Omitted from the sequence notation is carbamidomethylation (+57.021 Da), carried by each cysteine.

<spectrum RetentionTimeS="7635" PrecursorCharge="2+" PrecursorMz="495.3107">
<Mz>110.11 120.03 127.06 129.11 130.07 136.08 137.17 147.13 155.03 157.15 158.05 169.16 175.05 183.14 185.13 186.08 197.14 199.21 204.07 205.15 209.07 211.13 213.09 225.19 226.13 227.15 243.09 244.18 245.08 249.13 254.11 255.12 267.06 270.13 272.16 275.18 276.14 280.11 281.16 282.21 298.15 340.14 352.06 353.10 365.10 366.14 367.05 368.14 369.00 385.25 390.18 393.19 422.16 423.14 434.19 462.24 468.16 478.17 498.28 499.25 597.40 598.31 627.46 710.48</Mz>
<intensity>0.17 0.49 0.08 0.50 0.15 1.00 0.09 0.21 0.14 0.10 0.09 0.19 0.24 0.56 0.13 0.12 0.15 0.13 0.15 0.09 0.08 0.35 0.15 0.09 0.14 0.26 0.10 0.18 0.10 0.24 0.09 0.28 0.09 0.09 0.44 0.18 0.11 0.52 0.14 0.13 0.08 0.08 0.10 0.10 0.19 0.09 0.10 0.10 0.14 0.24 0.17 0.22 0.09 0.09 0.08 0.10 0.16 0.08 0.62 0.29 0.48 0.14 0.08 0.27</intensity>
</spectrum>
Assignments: 175.05 is y1 +R, 272.16 is y2 +P, 385.25 is y3 +I, 498.28 is y4 +L, 597.40 is y5 +V, 710.48 is y6 +L, 183.14 is b2 +(-17.03)-QA, 280.11 is b3 +P, 393.19 is b4 +L, 254.11 is y2-H2O, 255.12 is y2-NH3, 155.03 is a2, 598.31 is y5 M+1
Top candidate: (-17.03)-QAPLVLIPR
Chance of being right: 99%
Modified residues: cyclisation to pyroglutamate on the N-terminus
Theoretical neutral mass: 988.6070 Da
Mass error: -0.1 ppm
Share of listed intensity explained: 34%
Protein: Penicillin-binding protein activator LpoA (lpoA, P45464)
Location: 443-451
Taxon: Escherichia coli

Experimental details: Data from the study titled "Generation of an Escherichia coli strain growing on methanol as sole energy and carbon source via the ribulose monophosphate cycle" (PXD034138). Sample from Escherichia coli. Sample details: material: cells. Protein digestion was performed with trypsin. The experiment used Orbitrap Fusion Lumos as its mass spectrometer. Fragment masses are of low resolution, good to about 0.5 m/z.